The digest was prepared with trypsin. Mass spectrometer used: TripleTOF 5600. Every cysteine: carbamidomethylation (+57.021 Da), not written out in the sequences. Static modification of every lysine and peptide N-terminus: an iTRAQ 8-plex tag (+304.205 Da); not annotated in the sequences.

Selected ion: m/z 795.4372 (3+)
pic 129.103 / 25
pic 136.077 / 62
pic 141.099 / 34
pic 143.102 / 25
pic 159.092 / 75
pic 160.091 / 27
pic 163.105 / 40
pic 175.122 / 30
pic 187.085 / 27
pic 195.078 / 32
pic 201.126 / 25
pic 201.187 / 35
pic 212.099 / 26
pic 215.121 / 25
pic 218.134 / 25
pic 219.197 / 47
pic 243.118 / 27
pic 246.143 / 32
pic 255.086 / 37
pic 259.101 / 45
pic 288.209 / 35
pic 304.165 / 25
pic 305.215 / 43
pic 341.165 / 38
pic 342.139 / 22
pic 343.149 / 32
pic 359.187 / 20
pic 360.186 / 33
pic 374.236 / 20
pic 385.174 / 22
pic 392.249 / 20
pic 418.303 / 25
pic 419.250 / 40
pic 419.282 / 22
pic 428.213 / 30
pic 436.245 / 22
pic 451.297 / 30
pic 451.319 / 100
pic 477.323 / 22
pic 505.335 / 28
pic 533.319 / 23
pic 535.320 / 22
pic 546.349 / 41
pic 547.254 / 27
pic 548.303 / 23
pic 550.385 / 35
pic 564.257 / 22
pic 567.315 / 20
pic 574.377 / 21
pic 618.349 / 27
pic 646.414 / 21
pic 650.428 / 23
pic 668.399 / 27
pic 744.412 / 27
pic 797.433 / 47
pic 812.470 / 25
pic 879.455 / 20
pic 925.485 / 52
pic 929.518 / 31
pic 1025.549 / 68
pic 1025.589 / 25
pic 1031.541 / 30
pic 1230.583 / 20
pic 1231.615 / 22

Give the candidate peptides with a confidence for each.
SLYEQYAAWGVDFVK (confidence 99%)

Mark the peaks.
[(136.077, "imm Y"), (159.092, "imm W"), (305.215, "tag ion"), (392.249, "b1"), (451.319, "y1"), (505.335, "b2"), (550.385, "y2"), (668.399, "b3"), (797.433, "b4"), (812.470, "y4"), (925.485, "b5")]

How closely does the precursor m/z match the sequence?
Error +9.4 ppm vs. calculated m/z 795.4297.

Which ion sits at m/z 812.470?
m/z 812.470 is due to y4, that is, the last 4 residues (DFVK), charge 1+.

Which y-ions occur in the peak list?
y1, y2 and y4.

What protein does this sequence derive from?
Alpha-galactosidase (Ahy_A03g010637, A0A445DN10), residues 207 to 221; it is shared, with other genes numbering 1.